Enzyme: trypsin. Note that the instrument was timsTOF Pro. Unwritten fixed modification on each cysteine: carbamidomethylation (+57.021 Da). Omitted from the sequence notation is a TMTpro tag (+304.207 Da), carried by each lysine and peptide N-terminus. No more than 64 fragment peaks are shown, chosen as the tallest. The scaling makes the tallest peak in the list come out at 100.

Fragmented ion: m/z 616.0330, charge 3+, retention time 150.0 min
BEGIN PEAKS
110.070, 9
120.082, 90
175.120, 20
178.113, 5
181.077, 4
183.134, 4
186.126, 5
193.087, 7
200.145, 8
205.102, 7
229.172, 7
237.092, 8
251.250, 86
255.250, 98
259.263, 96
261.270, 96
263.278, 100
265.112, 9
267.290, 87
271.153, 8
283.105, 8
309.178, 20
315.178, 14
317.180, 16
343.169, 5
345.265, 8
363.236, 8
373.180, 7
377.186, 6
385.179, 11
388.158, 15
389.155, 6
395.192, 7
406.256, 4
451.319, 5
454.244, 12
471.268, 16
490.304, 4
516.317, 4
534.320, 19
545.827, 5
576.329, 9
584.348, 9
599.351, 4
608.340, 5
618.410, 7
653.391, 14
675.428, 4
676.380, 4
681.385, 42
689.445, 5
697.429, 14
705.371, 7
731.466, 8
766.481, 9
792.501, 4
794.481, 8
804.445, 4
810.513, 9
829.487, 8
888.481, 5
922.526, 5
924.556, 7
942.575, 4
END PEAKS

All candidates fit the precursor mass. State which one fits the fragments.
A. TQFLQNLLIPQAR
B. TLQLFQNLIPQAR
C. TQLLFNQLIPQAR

Choose A, TQFLQNLLIPQAR. Match counts for b and y ions: 11 for A, 5 for B and 6 for C.

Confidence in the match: 99%
Fragment assignments:
175.120 → y1
471.268 → y4
584.348 → y5
697.429 → y6
810.513 → y7
924.556 → y8
406.256 → b1
534.320 → b2
681.385 → b3
794.481 → b4
922.526 → b5
454.244 → y4-17
516.317 → b2-18
653.391 → a3
120.082 → Imm-F